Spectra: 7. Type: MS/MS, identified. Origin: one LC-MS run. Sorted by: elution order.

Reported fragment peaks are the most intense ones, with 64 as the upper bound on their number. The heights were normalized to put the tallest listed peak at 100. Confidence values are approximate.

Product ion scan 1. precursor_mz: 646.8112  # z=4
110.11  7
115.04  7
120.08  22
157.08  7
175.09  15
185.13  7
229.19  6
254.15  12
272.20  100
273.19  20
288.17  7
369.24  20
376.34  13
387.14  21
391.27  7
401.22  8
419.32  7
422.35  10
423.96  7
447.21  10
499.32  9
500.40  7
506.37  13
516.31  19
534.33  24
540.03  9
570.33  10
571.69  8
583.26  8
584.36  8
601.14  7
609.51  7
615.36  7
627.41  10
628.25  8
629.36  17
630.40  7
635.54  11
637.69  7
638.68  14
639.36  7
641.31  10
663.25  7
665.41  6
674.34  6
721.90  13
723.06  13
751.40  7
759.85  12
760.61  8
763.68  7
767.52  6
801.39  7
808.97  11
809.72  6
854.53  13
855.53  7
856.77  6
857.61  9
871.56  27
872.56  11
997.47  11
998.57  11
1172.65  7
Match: AAFLHSPFPSSSSPAFVHASDGDPR [0.99]
Formula: C116H166N32O36
Mass error: +0.6 ppm
Matched intensity: 45%
Explained peaks:
110.11  7 (imm(H))
115.04  7 (a2)
120.08  22 (imm(F))
157.08  7 (y1-H2O)
175.09  15 (y1)
185.13  7 (unknown)
229.19  6 (unknown)
254.15  12 (y2-H2O)
272.20  100 (y2)
273.19  20 (unknown)
288.17  7 (unknown)
369.24  20 (y3-H2O)
376.34  13 (unknown)
387.14  21 (y3)
391.27  7 (unknown)
401.22  8 (unknown)
419.32  7 (unknown)
422.35  10 (unknown)
423.96  7 (unknown)
447.21  10 (unknown)
499.32  9 (unknown)
500.40  7 (unknown)
506.37  13 (unknown)
516.31  19 (unknown)
534.33  24 (unknown)
540.03  9 (unknown)
570.33  10 (unknown)
571.69  8 (unknown)
583.26  8 (unknown)
584.36  8 (unknown)
601.14  7 (unknown)
609.51  7 (unknown)
615.36  7 (unknown)
627.41  10 (b6)
628.25  8 (unknown)
629.36  17 (y6-NH3)
630.40  7 (y6-NH3 M+1)
635.54  11 (unknown)
637.69  7 (unknown)
638.68  14 (unknown)
639.36  7 (unknown)
641.31  10 (unknown)
663.25  7 (unknown)
665.41  6 (unknown)
674.34  6 (unknown)
721.90  13 (y14^2+)
723.06  13 (unknown)
751.40  7 (unknown)
759.85  12 (unknown)
760.61  8 (unknown)
763.68  7 (unknown)
767.52  6 (unknown)
801.39  7 (unknown)
808.97  11 (y16^2+)
809.72  6 (unknown)
854.53  13 (y8)
855.53  7 (y8 M+1)
856.77  6 (unknown)
857.61  9 (y17^2+)
871.56  27 (b8)
872.56  11 (b8 M+1)
997.47  11 (unknown)
998.57  11 (unknown)
1172.65  7 (unknown)

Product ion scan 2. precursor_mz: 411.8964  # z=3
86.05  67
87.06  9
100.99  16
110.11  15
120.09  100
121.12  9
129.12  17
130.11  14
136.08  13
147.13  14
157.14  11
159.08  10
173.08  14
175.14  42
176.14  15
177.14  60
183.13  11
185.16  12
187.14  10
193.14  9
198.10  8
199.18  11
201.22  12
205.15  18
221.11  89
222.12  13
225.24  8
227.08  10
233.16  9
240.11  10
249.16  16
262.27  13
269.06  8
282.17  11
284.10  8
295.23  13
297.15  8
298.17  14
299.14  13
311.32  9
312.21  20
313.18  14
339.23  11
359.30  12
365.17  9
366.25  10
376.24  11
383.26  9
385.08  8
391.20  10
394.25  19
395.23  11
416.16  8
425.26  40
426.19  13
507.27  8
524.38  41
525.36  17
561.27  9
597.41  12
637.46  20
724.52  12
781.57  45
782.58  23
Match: TFGFGSLVLHR [0.99]
Formula: C58H88N16O14
Mass error: +0.6 ppm
Matched intensity: 50%
Explained peaks:
86.05  67 (imm(L/I))
87.06  9 (unknown)
100.99  16 (unknown)
110.11  15 (imm(H))
120.09  100 (imm(F))
121.12  9 (unknown)
129.12  17 (unknown)
130.11  14 (unknown)
136.08  13 (unknown)
147.13  14 (unknown)
157.14  11 (unknown)
159.08  10 (unknown)
173.08  14 (unknown)
175.14  42 (y1)
176.14  15 (unknown)
177.14  60 (unknown)
183.13  11 (unknown)
185.16  12 (unknown)
187.14  10 (unknown)
193.14  9 (unknown)
198.10  8 (unknown)
199.18  11 (unknown)
201.22  12 (unknown)
205.15  18 (unknown)
221.11  89 (a2)
222.12  13 (unknown)
225.24  8 (unknown)
227.08  10 (unknown)
233.16  9 (unknown)
240.11  10 (unknown)
249.16  16 (b2)
262.27  13 (unknown)
269.06  8 (unknown)
282.17  11 (unknown)
284.10  8 (unknown)
295.23  13 (y2-NH3)
297.15  8 (unknown)
298.17  14 (unknown)
299.14  13 (unknown)
311.32  9 (unknown)
312.21  20 (y2)
313.18  14 (unknown)
339.23  11 (unknown)
359.30  12 (unknown)
365.17  9 (unknown)
366.25  10 (unknown)
376.24  11 (unknown)
383.26  9 (unknown)
385.08  8 (unknown)
391.20  10 (y7^2+)
394.25  19 (unknown)
395.23  11 (unknown)
416.16  8 (unknown)
425.26  40 (y3)
426.19  13 (y3 M+1)
507.27  8 (unknown)
524.38  41 (y4)
525.36  17 (y4 M+1)
561.27  9 (unknown)
597.41  12 (unknown)
637.46  20 (y5)
724.52  12 (y6)
781.57  45 (y7)
782.58  23 (y7 M+1)

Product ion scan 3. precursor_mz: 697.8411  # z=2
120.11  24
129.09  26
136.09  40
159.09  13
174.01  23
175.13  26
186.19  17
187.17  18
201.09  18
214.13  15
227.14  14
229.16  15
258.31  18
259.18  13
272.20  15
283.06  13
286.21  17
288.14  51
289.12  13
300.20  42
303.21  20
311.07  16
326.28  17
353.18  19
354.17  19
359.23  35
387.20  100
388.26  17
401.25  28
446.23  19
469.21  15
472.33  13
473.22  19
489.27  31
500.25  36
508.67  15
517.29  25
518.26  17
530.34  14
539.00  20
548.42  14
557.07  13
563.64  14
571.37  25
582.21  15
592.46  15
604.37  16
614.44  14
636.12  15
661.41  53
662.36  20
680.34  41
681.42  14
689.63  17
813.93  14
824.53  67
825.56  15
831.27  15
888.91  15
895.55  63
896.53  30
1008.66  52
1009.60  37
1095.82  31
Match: (+42.01)-MNVLAYGTAEQR [0.99]
Formula: C59H95N17O20S
Mass error: +1.2 ppm
Matched intensity: 49%
Explained peaks:
120.11  24 (unknown)
129.09  26 (unknown)
136.09  40 (imm(Y))
159.09  13 (unknown)
174.01  23 (b1)
175.13  26 (y1)
186.19  17 (unknown)
187.17  18 (unknown)
201.09  18 (unknown)
214.13  15 (unknown)
227.14  14 (unknown)
229.16  15 (unknown)
258.31  18 (unknown)
259.18  13 (unknown)
272.20  15 (unknown)
283.06  13 (unknown)
286.21  17 (y2-NH3)
288.14  51 (b2)
289.12  13 (unknown)
300.20  42 (unknown)
303.21  20 (y2)
311.07  16 (unknown)
326.28  17 (unknown)
353.18  19 (unknown)
354.17  19 (unknown)
359.23  35 (a3)
387.20  100 (b3)
388.26  17 (b3 M+1)
401.25  28 (unknown)
446.23  19 (unknown)
469.21  15 (unknown)
472.33  13 (a4)
473.22  19 (unknown)
489.27  31 (unknown)
500.25  36 (b4)
508.67  15 (unknown)
517.29  25 (unknown)
518.26  17 (unknown)
530.34  14 (unknown)
539.00  20 (unknown)
548.42  14 (unknown)
557.07  13 (unknown)
563.64  14 (unknown)
571.37  25 (b5)
582.21  15 (unknown)
592.46  15 (unknown)
604.37  16 (y5)
614.44  14 (unknown)
636.12  15 (unknown)
661.41  53 (y6)
662.36  20 (y6 M+1)
680.34  41 (unknown)
681.42  14 (unknown)
689.63  17 (unknown)
813.93  14 (unknown)
824.53  67 (y7)
825.56  15 (y7 M+1)
831.27  15 (unknown)
888.91  15 (unknown)
895.55  63 (y8)
896.53  30 (y8 M+1)
1008.66  52 (y9)
1009.60  37 (y9 M+1)
1095.82  31 (unknown)

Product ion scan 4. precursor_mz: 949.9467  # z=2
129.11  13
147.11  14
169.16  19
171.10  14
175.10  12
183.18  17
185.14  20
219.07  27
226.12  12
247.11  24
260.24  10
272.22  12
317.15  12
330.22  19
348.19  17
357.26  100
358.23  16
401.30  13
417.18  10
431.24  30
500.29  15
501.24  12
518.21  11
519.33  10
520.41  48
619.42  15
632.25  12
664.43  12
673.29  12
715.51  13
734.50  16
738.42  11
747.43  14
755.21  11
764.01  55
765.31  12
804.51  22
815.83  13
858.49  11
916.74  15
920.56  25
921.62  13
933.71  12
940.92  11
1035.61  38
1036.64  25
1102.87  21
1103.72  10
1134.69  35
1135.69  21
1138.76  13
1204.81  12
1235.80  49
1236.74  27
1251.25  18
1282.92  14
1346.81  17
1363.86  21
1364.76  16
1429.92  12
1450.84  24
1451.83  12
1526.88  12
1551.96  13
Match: DMTTSQTVDWDVYPLK [0.99]
Formula: C84H127N19O29S
Mass error: +1.1 ppm
Matched intensity: 57%
Explained peaks:
129.11  13 (y1-H2O)
147.11  14 (y1)
169.16  19 (unknown)
171.10  14 (unknown)
175.10  12 (unknown)
183.18  17 (unknown)
185.14  20 (unknown)
219.07  27 (unknown)
226.12  12 (unknown)
247.11  24 (b2)
260.24  10 (y2)
272.22  12 (unknown)
317.15  12 (unknown)
330.22  19 (b3-H2O)
348.19  17 (b3)
357.26  100 (y3)
358.23  16 (y3 M+1)
401.30  13 (unknown)
417.18  10 (unknown)
431.24  30 (b4-H2O)
500.29  15 (unknown)
501.24  12 (unknown)
518.21  11 (b5-H2O or y8^2+)
519.33  10 (unknown)
520.41  48 (y4)
619.42  15 (y5)
632.25  12 (unknown)
664.43  12 (b6)
673.29  12 (unknown)
715.51  13 (unknown)
734.50  16 (y6)
738.42  11 (unknown)
747.43  14 (b7-H2O)
755.21  11 (unknown)
764.01  55 (unknown)
765.31  12 (b7)
804.51  22 (unknown)
815.83  13 (unknown)
858.49  11 (unknown)
916.74  15 (unknown)
920.56  25 (y7)
921.62  13 (y7 M+1)
933.71  12 (unknown)
940.92  11 (prec-H2O^2+)
1035.61  38 (y8)
1036.64  25 (y8 M+1)
1102.87  21 (unknown)
1103.72  10 (unknown)
1134.69  35 (y9)
1135.69  21 (y9 M+1)
1138.76  13 (unknown)
1204.81  12 (unknown)
1235.80  49 (y10)
1236.74  27 (y10 M+1)
1251.25  18 (unknown)
1282.92  14 (unknown)
1346.81  17 (unknown)
1363.86  21 (y11)
1364.76  16 (y11 M+1)
1429.92  12 (unknown)
1450.84  24 (y12)
1451.83  12 (y12 M+1)
1526.88  12 (unknown)
1551.96  13 (y13)

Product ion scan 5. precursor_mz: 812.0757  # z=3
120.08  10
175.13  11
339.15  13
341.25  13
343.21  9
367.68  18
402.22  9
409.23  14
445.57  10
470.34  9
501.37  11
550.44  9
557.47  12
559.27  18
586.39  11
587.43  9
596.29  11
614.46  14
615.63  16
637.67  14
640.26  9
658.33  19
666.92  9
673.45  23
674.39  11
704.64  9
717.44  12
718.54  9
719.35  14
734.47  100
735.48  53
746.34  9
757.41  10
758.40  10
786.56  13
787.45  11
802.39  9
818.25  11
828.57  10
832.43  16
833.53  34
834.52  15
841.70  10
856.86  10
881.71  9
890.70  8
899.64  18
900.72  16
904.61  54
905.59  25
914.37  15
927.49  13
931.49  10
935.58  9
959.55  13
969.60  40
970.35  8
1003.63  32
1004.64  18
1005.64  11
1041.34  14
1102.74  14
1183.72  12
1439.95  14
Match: GSSVAVLC(+57.02)PGM(+15.99)GAEVVAVPLDYAR [0.90]
Formula: C105H172N28O34S2
Mass error: +0.8 ppm
Matched intensity: 44%
Explained peaks:
120.08  10 (unknown)
175.13  11 (y1)
339.15  13 (unknown)
341.25  13 (unknown)
343.21  9 (unknown)
367.68  18 (unknown)
402.22  9 (b5)
409.23  14 (y3)
445.57  10 (unknown)
470.34  9 (unknown)
501.37  11 (b6)
550.44  9 (unknown)
557.47  12 (unknown)
559.27  18 (unknown)
586.39  11 (unknown)
587.43  9 (unknown)
596.29  11 (unknown)
614.46  14 (b7)
615.63  16 (unknown)
637.67  14 (unknown)
640.26  9 (unknown)
658.33  19 (unknown)
666.92  9 (b14^2+)
673.45  23 (unknown)
674.39  11 (unknown)
704.64  9 (unknown)
717.44  12 (y6-NH3)
718.54  9 (unknown)
719.35  14 (unknown)
734.47  100 (y6)
735.48  53 (y6 M+1)
746.34  9 (unknown)
757.41  10 (unknown)
758.40  10 (unknown)
786.56  13 (unknown)
787.45  11 (unknown)
802.39  9 (unknown)
818.25  11 (unknown)
828.57  10 (unknown)
832.43  16 (unknown)
833.53  34 (y7)
834.52  15 (y7 M+1)
841.70  10 (unknown)
856.86  10 (unknown)
881.71  9 (unknown)
890.70  8 (b19-H2O^2+)
899.64  18 (b19^2+)
900.72  16 (unknown)
904.61  54 (y8)
905.59  25 (y8 M+1)
914.37  15 (unknown)
927.49  13 (unknown)
931.49  10 (unknown)
935.58  9 (unknown)
959.55  13 (unknown)
969.60  40 (unknown)
970.35  8 (unknown)
1003.63  32 (y9)
1004.64  18 (y9 M+1)
1005.64  11 (unknown)
1041.34  14 (unknown)
1102.74  14 (y10)
1183.72  12 (unknown)
1439.95  14 (unknown)

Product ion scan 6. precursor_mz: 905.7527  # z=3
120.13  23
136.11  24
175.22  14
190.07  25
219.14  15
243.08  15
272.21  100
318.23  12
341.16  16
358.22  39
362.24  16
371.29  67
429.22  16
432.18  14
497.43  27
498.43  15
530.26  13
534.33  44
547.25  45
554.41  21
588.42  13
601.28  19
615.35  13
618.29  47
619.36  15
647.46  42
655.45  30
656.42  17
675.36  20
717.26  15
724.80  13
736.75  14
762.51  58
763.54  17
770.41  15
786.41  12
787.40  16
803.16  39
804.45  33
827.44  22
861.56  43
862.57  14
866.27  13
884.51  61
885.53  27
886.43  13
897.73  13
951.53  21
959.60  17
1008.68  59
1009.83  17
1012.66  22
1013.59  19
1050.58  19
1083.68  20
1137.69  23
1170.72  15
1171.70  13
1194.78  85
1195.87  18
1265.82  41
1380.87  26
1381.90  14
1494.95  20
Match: FVDLLEEC(+57.02)AFSYASAQGGDTGPPQR [0.99]
Formula: C118H175N31O41S
Mass error: +3.0 ppm
Matched intensity: 23%
Explained peaks:
120.13  23 (imm(F))
136.11  24 (imm(Y))
175.22  14 (y1)
190.07  25 (unknown)
219.14  15 (a2)
243.08  15 (unknown)
272.21  100 (unknown)
318.23  12 (unknown)
341.16  16 (unknown)
358.22  39 (unknown)
362.24  16 (b3)
371.29  67 (unknown)
429.22  16 (unknown)
432.18  14 (unknown)
497.43  27 (y4)
498.43  15 (unknown)
530.26  13 (unknown)
534.33  44 (unknown)
547.25  45 (unknown)
554.41  21 (y5)
588.42  13 (b5)
601.28  19 (unknown)
615.35  13 (unknown)
618.29  47 (unknown)
619.36  15 (unknown)
647.46  42 (unknown)
655.45  30 (y6)
656.42  17 (unknown)
675.36  20 (unknown)
717.26  15 (unknown)
724.80  13 (unknown)
736.75  14 (unknown)
762.51  58 (unknown)
763.54  17 (unknown)
770.41  15 (y7)
786.41  12 (unknown)
787.40  16 (unknown)
803.16  39 (unknown)
804.45  33 (unknown)
827.44  22 (y8)
861.56  43 (unknown)
862.57  14 (unknown)
866.27  13 (unknown)
884.51  61 (y9)
885.53  27 (y9 M+1)
886.43  13 (unknown)
897.73  13 (unknown)
951.53  21 (unknown)
959.60  17 (unknown)
1008.68  59 (unknown)
1009.83  17 (unknown)
1012.66  22 (y10)
1013.59  19 (unknown)
1050.58  19 (unknown)
1083.68  20 (y11)
1137.69  23 (unknown)
1170.72  15 (y12)
1171.70  13 (y12 M+1)
1194.78  85 (unknown)
1195.87  18 (unknown)
1265.82  41 (unknown)
1380.87  26 (unknown)
1381.90  14 (unknown)
1494.95  20 (unknown)

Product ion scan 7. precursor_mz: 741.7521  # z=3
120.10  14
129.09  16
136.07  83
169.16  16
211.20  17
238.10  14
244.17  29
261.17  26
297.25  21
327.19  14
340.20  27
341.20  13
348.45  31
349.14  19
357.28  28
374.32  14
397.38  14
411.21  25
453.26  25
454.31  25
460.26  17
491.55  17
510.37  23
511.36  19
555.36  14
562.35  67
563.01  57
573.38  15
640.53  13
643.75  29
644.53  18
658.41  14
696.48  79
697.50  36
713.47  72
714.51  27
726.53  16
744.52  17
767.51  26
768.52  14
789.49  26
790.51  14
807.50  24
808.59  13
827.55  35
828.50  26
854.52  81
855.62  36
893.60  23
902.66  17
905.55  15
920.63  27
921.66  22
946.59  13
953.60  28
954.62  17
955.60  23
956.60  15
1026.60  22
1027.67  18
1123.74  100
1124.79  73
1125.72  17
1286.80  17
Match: LSPLVSFSLPSAAVSAPNQLPK [0.90]
Formula: C102H167N25O30
Mass error: +1.5 ppm
Matched intensity: 27%
Explained peaks:
120.10  14 (imm(F))
129.09  16 (unknown)
136.07  83 (unknown)
169.16  16 (unknown)
211.20  17 (unknown)
238.10  14 (unknown)
244.17  29 (y2)
261.17  26 (unknown)
297.25  21 (unknown)
327.19  14 (unknown)
340.20  27 (unknown)
341.20  13 (unknown)
348.45  31 (unknown)
349.14  19 (unknown)
357.28  28 (y3)
374.32  14 (unknown)
397.38  14 (unknown)
411.21  25 (b4)
453.26  25 (unknown)
454.31  25 (unknown)
460.26  17 (unknown)
491.55  17 (unknown)
510.37  23 (b5)
511.36  19 (unknown)
555.36  14 (unknown)
562.35  67 (unknown)
563.01  57 (unknown)
573.38  15 (unknown)
640.53  13 (y13^2+)
643.75  29 (unknown)
644.53  18 (unknown)
658.41  14 (unknown)
696.48  79 (y6)
697.50  36 (y6 M+1)
713.47  72 (unknown)
714.51  27 (unknown)
726.53  16 (b7-H2O)
744.52  17 (b7)
767.51  26 (y7)
768.52  14 (y7 M+1)
789.49  26 (unknown)
790.51  14 (unknown)
807.50  24 (unknown)
808.59  13 (unknown)
827.55  35 (unknown)
828.50  26 (unknown)
854.52  81 (y8)
855.62  36 (y8 M+1)
893.60  23 (unknown)
902.66  17 (unknown)
905.55  15 (unknown)
920.63  27 (unknown)
921.66  22 (unknown)
946.59  13 (unknown)
953.60  28 (y9)
954.62  17 (y9 M+1)
955.60  23 (unknown)
956.60  15 (unknown)
1026.60  22 (unknown)
1027.67  18 (unknown)
1123.74  100 (unknown)
1124.79  73 (unknown)
1125.72  17 (unknown)
1286.80  17 (unknown)

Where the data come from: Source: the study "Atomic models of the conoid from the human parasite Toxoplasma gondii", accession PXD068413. The analysed material came from Toxoplasma gondii. Proteolysis: trypsin. Analysis was carried out on Orbitrap Eclipse. Fragment masses are of low resolution, good to about 0.5 m/z.